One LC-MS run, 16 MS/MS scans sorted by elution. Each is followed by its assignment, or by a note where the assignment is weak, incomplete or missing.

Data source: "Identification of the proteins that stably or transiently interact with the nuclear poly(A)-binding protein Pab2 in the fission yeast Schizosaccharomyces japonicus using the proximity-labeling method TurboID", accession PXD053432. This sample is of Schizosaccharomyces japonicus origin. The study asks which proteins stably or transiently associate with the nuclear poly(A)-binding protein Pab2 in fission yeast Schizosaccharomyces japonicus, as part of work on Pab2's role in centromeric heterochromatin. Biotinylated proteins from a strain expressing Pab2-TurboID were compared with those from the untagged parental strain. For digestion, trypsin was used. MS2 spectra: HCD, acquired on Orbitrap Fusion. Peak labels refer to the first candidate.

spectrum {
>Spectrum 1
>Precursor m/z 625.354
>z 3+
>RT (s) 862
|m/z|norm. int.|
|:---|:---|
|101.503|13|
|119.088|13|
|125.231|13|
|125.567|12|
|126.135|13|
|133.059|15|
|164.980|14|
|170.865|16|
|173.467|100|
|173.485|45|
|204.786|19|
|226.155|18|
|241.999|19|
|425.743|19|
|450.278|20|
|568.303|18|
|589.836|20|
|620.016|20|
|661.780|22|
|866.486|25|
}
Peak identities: y12^2 = 589.836; y17^2 = 866.486; b6 = 568.303; y2-18 = 226.155; y8-18^2 = 425.743
Peptide candidates:
- AAAEKPKPAAAEQAAPKPK (prob. 60%)

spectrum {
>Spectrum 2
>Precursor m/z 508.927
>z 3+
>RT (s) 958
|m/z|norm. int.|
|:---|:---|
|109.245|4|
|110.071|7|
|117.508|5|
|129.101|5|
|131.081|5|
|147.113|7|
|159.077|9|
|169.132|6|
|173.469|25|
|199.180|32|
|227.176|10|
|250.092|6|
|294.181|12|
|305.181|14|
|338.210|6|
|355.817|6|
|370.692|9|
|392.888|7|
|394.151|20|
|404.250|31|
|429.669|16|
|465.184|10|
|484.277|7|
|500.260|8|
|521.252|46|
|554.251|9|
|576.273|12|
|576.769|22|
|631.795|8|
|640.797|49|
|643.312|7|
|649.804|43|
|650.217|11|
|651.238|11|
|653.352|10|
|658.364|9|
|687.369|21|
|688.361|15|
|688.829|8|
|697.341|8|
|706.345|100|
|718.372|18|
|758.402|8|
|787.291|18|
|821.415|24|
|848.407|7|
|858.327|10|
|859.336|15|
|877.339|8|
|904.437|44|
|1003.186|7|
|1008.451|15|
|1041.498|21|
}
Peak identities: y1 = 147.113; y3 = 305.181; y4 = 404.250; y7 = 718.372; y9 = 904.437; y10 = 1041.498; y10^2 = 521.252; y12^2 = 649.804; y13^2 = 706.345; b2 = 227.176; b4 = 484.277; y1-18 = 129.101; y11-18^2 = 576.273; y11-17^2 = 576.769; y12-18^2 = 640.797; y13-18^2 = 697.341; b3-18 = 338.210; a2 = 199.180; GT-28 internal = 131.081; GT internal = 159.077; Imm-H = 110.071
Peptide candidates:
- LLEQHGEAQDVGTK (prob. 50%)
- ILEQHGEAQDVGTK (prob. 50%)

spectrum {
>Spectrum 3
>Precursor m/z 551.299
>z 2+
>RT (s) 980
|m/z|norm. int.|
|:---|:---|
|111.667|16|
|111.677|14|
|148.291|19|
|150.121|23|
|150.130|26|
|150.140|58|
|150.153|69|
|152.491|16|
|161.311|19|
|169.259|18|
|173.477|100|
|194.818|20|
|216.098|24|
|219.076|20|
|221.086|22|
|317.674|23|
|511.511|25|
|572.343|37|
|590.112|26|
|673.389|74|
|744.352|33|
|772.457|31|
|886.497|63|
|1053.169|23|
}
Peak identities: y6 = 572.343; y7 = 673.389; y8 = 772.457; y9 = 886.497; b2 = 216.098
Peptide candidates:
- SQNVTAASPVK (prob. 90%)
Matched intensity: 29%; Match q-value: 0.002; Protein match: GYF domain-containing protein (mpd2, B6K087)

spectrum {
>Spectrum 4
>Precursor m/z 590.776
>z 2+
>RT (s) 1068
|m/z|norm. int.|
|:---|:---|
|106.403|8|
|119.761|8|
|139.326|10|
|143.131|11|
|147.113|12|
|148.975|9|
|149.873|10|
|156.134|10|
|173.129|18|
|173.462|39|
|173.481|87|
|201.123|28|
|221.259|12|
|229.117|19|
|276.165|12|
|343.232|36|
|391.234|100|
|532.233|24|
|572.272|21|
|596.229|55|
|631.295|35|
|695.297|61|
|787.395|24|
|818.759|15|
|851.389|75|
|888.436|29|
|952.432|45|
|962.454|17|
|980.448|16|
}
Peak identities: y4 = 596.229; y5 = 695.297; y7 = 851.389; y8 = 952.432; b2 = 229.117; y4-64 = 532.233; y5-64 = 631.295; y7-64 = 787.395; y8-64 = 888.436; a2 = 201.123
Peptide candidates:
- EVTGVVC[Carbamidomethyl]NM[Oxidation]R (prob. 90%)
Matched intensity: 47%; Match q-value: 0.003; Protein match: Translation initiation factor eIF4E 4F complex subunit (tif452, B6K3N3)

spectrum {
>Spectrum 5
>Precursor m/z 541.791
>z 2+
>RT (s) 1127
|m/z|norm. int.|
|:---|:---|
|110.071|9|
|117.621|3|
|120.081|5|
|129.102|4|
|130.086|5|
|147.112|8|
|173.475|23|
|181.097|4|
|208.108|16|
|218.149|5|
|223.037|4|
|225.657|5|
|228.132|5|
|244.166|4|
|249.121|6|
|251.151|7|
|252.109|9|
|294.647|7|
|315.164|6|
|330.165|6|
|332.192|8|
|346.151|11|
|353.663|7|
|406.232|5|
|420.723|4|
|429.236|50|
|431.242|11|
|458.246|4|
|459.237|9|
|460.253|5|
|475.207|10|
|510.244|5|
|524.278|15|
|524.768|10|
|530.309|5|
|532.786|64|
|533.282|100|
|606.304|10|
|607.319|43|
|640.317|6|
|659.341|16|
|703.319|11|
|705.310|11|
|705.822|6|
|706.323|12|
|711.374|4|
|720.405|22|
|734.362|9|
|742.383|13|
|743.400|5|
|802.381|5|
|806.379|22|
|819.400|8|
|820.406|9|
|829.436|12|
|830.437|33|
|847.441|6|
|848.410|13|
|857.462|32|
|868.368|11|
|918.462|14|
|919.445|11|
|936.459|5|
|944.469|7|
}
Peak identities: y1 = 147.112; y2 = 218.149; y3 = 332.192; y4 = 460.253; y5 = 607.319; y6 = 720.405; y7 = 857.462; y7^2 = 429.236; b8 = 936.459; y1-18 = 129.102; y1-17 = 130.086; y3-17 = 315.164; y7-17^2 = 420.723; b2-18 = 208.108; b3-17 = 346.151; b4-18 = 458.246; b4-17 = 459.237; b5-17 = 606.304; b6-17 = 734.362; b7-17 = 848.410; b8-18 = 918.462; b8-17 = 919.445; parent-18^2 = 532.786; parent-17^2 = 533.282; HI internal = 251.151; Imm-H = 110.071; Imm-F = 120.081
Peptide candidates:
- QPHIFQNAK (prob. 99%)
Matched intensity: 59%; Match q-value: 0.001

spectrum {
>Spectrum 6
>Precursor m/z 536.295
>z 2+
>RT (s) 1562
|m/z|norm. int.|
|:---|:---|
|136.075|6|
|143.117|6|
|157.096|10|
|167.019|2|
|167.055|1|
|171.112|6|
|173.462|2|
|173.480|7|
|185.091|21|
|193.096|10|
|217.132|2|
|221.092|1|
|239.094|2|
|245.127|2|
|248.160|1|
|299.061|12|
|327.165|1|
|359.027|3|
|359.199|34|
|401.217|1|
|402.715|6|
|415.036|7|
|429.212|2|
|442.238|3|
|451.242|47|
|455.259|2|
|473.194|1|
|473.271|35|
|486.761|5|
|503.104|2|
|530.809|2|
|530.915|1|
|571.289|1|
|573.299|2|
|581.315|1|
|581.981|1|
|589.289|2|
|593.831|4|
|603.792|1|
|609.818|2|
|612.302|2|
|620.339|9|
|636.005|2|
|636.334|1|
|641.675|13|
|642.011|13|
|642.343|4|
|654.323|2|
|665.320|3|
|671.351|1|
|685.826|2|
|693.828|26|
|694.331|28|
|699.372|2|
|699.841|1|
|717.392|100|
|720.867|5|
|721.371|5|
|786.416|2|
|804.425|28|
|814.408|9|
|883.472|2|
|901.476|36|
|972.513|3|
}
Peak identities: y2 = 248.160; y4 = 473.271; y5 = 620.339; y6 = 717.392; y6^2 = 359.199; y7 = 804.425; y7^2 = 402.715; y8 = 901.476; y8^2 = 451.242; y9 = 972.513; y9^2 = 486.761; b2 = 171.112; y4-18 = 455.259; y7-18 = 786.416; y8-18 = 883.472; y8-18^2 = 442.238; a2 = 143.117; PS-28 internal = 157.096; PS internal = 185.091; PF-28 internal = 217.132; PF internal = 245.127; PQT internal = 327.165; PSPF internal = 429.212; PFPQT internal = 571.289; PSPFPQ internal = 654.323
Peptide candidates:
- VAPSPFPQTK (prob. 99%)
Matched intensity: 66%; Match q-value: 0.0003; Protein match: 60S ribosomal protein L8 (rpl8, B6JVX1)

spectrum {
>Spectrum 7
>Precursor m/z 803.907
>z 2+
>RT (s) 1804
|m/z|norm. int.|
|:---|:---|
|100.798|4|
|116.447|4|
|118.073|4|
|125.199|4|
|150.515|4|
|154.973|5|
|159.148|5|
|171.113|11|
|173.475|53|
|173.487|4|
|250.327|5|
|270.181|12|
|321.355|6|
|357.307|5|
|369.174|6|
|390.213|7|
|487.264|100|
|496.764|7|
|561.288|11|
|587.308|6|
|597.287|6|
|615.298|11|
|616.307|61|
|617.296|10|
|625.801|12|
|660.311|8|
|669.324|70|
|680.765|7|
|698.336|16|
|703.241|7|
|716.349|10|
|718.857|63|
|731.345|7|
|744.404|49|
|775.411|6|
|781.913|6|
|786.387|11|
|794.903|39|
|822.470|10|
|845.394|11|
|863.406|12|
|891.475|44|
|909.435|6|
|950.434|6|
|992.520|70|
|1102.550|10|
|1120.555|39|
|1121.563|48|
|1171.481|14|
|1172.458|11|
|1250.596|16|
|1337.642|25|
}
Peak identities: y3 = 390.213; y4 = 487.264; y5 = 616.307; y6 = 744.404; y7 = 891.475; y8 = 992.520; y8^2 = 496.764; y9 = 1121.563; y9^2 = 561.288; y10 = 1250.596; y10^2 = 625.801; y11 = 1337.642; y11^2 = 669.324; y12^2 = 718.857; b2 = 171.113; b3 = 270.181; b6 = 615.298; b7 = 716.349; b10 = 1120.555; y10-17^2 = 617.296; y11-18^2 = 660.311; b6-18 = 597.287; b7-18 = 698.336; b10-18 = 1102.550; a6 = 587.308; parent-18^2 = 794.903
Peptide candidates:
- GLVSEETFKEPSQR (prob. 99%)
Matched intensity: 77%; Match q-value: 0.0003; Protein match: 60S ribosomal protein L27 (rpl27b, B6K179)

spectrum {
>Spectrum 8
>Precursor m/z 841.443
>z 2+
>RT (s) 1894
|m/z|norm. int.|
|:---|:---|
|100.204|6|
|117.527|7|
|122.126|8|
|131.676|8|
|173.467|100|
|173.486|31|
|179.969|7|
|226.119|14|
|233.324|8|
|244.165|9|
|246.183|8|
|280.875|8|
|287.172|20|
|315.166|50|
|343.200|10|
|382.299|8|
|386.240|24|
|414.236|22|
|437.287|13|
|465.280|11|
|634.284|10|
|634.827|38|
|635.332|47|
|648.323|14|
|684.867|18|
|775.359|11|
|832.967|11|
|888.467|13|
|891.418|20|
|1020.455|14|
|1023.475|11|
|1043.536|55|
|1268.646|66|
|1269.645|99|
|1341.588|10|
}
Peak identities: y2 = 246.183; y6 = 648.323; y10 = 1043.536; y12 = 1268.646; y12^2 = 634.827; b4 = 315.166; b5 = 414.236; y3-18 = 343.200; a4 = 287.172; a5 = 386.240; y12^2 iso1 = 635.332; y12 iso1 = 1269.645
Peptide candidates:
- ASGVVPQPQAVTDADVK (prob. 90%)
Matched intensity: 56%; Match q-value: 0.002; Protein match: ABM domain-containing protein (SJAG_04326, B6K6J3)

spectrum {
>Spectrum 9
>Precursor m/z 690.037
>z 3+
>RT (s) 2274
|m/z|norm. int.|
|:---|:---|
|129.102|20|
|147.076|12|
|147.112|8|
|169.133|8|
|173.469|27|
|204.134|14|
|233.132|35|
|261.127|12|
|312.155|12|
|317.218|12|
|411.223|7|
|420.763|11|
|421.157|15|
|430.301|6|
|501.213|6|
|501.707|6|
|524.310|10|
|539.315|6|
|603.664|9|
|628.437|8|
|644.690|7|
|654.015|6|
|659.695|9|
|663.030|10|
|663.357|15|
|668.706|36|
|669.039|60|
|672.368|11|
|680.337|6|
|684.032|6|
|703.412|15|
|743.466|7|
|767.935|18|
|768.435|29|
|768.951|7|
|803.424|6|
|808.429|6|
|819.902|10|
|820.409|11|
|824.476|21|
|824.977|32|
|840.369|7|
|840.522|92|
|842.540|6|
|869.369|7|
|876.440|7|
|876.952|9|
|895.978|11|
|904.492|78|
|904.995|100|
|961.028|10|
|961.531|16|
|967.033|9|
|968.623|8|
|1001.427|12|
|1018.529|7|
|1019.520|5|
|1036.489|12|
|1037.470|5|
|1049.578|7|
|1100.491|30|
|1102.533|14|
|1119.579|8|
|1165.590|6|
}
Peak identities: y1 = 147.112; y2 = 204.134; y3 = 317.218; y4 = 430.301; y6 = 628.437; y7 = 743.466; y8 = 840.522; y8^2 = 420.763; y9 = 968.623; y13^2 = 703.412; y14^2 = 767.935; y15^2 = 824.476; y16^2 = 904.492; y17^2 = 961.028; b2 = 261.127; b3 = 421.157; b8 = 1001.427; b8^2 = 501.213; b9 = 1100.491; b14^2 = 819.902; b15^2 = 876.440; y1-18 = 129.102; y16-17^2 = 895.978; b7-18 = 869.369; b9-64 = 1036.489; a2 = 233.132; parent-64^3 = 668.706; parent-18^3 = 684.032; PDV internal = 312.155; PDVV internal = 411.223; PDVVI internal = 524.310; parent-64^3 iso1 = 669.039; y14^2 iso1 = 768.435; b14^2 iso1 = 820.409; y15^2 iso1 = 824.977; y16^2 iso1 = 904.995; y17^2 iso1 = 961.531
Peptide candidates:
- M[Oxidation]LC[Carbamidomethyl]IEHSNVKPDVVILGK (prob. 99%)
Matched intensity: 77%; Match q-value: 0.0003; Protein match: Ornithine aminotransferase (car2, B6JVS7)

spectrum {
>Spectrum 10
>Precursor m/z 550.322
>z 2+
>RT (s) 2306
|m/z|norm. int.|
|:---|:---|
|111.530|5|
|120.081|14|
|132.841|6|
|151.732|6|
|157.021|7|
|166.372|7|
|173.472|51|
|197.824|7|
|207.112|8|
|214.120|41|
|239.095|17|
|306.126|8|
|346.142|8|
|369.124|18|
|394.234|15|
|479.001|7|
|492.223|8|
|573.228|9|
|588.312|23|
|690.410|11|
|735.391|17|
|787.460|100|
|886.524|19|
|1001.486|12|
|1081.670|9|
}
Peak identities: y6 = 690.410; y7 = 787.460; y7^2 = 394.234; y8 = 886.524; b2 = 214.120
Peptide candidates:
- VNVPTELSLK (prob. 90%)
Matched intensity: 43%; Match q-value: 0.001; Protein match: Dolichyl-diphosphooligosaccharide--protein glycosyltransferase subunit 1 (ost1, B6JX81)

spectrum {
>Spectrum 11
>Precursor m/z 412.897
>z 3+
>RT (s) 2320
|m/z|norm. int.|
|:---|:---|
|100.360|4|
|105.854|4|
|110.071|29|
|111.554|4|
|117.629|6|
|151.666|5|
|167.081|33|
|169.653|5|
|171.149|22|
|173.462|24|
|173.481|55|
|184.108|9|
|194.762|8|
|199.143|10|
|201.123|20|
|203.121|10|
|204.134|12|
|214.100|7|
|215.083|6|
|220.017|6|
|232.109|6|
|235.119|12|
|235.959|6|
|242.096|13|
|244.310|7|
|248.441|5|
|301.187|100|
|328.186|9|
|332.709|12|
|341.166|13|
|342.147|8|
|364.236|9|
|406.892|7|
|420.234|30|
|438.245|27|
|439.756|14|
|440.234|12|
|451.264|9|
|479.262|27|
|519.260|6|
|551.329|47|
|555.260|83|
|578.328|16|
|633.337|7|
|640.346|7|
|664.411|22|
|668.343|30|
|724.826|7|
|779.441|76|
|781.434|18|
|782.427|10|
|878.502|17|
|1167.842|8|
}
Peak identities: y2 = 204.134; y3 = 301.187; y4 = 438.245; y5 = 551.329; y6 = 664.411; y6^2 = 332.709; y7 = 779.441; y8 = 878.502; y8^2 = 439.756; y4-18 = 420.234; b2-18 = 242.096; b3-18 = 341.166; b3-17 = 342.147; b4-18 = 440.234; b5-18 = 555.260; b6-18 = 668.343; b7-18 = 781.434; a2 = 232.109; parent-18^3 = 406.892; VV-28 internal = 171.149; VV internal = 199.143; HP internal = 235.119; VDI internal = 328.186; ILH internal = 364.236; DILH internal = 479.262; Imm-H = 110.071
Peptide candidates:
- QMVVDILHPGK (prob. 99%)
Matched intensity: 70%; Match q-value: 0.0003; Protein match: 40S ribosomal protein S24 (rps24b, B6JVQ3)

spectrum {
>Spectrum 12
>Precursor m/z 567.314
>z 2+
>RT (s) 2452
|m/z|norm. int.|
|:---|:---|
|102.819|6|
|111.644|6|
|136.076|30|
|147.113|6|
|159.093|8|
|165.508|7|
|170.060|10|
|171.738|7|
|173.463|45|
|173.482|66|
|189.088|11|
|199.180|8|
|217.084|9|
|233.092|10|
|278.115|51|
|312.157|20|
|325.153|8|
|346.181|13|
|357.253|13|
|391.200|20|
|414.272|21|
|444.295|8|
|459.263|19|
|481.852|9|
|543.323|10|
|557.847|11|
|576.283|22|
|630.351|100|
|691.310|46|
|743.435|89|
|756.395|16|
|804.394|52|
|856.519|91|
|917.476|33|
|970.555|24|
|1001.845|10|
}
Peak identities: y1 = 147.113; y3 = 357.253; y4 = 414.272; y5 = 543.323; y6 = 630.351; y7 = 743.435; y8 = 856.519; y9 = 970.555; b2 = 278.115; b3 = 391.200; SE-28 internal = 189.088; SE internal = 217.084; Imm-Y = 136.076
Peptide candidates:
- YNLLSEGPIK (prob. 99%)
Matched intensity: 52%; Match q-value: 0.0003; Protein match: Anion transporter (oac1, B6JW98)

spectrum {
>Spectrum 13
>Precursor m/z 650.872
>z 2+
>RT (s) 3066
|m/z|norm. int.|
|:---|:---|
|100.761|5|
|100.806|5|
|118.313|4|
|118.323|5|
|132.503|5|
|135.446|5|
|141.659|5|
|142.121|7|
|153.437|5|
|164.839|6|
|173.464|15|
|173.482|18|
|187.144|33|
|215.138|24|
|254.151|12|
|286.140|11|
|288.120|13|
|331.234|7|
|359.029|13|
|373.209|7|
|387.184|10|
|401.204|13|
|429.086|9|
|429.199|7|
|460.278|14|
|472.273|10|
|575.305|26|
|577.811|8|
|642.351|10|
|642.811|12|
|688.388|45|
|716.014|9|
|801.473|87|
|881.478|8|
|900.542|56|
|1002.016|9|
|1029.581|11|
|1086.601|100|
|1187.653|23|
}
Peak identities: y3 = 331.234; y4 = 460.278; y5 = 575.305; y6 = 688.388; y7 = 801.473; y8 = 900.542; y9 = 1029.581; y10 = 1086.601; y11 = 1187.653; b2 = 215.138; b4 = 401.204; b3-18 = 254.151; a2 = 187.144; a4 = 373.209; parent-17^2 = 642.351; GEV internal = 286.140; TGE internal = 288.120; LDEA internal = 429.199
Peptide candidates:
- LTGEVLLDEALK (prob. 99%)
Matched intensity: 74%; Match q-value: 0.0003; Protein match: Vacuolar protein sorting-associated protein 74 (gpp74, B6JY57)

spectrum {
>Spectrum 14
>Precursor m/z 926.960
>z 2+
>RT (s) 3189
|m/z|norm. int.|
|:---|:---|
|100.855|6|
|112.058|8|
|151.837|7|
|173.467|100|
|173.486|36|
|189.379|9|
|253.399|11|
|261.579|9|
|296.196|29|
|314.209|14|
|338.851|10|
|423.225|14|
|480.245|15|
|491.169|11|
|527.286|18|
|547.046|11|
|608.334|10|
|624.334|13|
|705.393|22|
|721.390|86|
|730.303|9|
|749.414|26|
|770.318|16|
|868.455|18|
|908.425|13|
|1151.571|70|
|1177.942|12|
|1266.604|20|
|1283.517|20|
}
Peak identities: y5 = 608.334; y6 = 705.393; y7 = 868.455; y10 = 1151.571; y11 = 1266.604; b3 = 314.209; b3-18 = 296.196
Peptide candidates:
- VTILC[Carbamidomethyl]DPADYPSFLNK (prob. 90%)
Matched intensity: 28%; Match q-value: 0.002; Protein match: IMPcyclohydrolase/phosphoribosylaminoimidazoleca rboxamideformyltransferase (ade10, B6K7H0)

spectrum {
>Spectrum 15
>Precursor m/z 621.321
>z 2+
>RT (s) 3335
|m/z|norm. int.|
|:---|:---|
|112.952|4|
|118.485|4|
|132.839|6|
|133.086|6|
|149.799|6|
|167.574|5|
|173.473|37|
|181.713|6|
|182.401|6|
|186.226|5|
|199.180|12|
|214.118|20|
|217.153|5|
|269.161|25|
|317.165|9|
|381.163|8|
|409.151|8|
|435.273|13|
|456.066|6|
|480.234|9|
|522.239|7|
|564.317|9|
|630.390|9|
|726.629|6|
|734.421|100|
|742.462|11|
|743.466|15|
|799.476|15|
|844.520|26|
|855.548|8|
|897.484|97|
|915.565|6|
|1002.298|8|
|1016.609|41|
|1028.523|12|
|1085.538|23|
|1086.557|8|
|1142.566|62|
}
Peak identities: y3 = 435.273; y4 = 564.317; y6 = 734.421; y7 = 897.484; y8 = 1028.523; y9 = 1085.538; y10 = 1142.566; b3 = 214.118; GGMY internal = 409.151
Peptide candidates:
- VGGMYLGELFR (prob. 99%)
Matched intensity: 52%; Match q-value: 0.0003; Protein match: Phosphotransferase (hxk2, B6K6Z4)

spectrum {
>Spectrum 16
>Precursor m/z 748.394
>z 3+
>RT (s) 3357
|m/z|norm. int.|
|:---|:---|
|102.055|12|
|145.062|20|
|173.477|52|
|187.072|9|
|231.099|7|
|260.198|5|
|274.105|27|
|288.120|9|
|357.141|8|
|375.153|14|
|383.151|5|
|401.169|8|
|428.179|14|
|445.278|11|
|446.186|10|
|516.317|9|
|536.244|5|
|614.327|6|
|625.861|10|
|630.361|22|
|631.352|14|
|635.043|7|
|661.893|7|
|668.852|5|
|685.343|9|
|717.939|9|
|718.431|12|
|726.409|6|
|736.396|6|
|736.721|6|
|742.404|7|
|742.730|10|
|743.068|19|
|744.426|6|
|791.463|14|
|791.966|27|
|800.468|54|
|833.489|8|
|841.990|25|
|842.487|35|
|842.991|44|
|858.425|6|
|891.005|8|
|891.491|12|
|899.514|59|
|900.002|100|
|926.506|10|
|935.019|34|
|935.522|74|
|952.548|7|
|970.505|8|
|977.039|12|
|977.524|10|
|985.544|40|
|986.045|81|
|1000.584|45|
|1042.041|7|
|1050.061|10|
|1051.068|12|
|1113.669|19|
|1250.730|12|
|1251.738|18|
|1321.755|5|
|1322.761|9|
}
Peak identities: y2 = 260.198; y4 = 445.278; y5 = 516.317; y6 = 630.361; y8 = 800.468; y10 = 1000.584; y11 = 1113.669; y12 = 1250.730; y12^2 = 625.861; y13 = 1321.755; y15^2 = 791.463; y16^2 = 841.990; y18^2 = 935.019; y19^2 = 985.544; y20^2 = 1050.061; b2 = 145.062; b3 = 274.105; b4 = 375.153; b5 = 446.186; y18-17^2 = 926.506; y19-17^2 = 977.039; b4-18 = 357.141; b5-18 = 428.179; parent-17^3 = 742.730; GE internal = 187.072; ET internal = 231.099; GET internal = 288.120; Imm-E = 102.055; parent-17^3 iso1 = 743.068; y16^2 iso1 = 842.487; y16^2 iso2 = 842.991; y18^2 iso1 = 935.522; y19^2 iso1 = 986.045
Peptide candidates:
- SGETADTFIAHLTVGINAGQLK (prob. 99%)
Matched intensity: 61%; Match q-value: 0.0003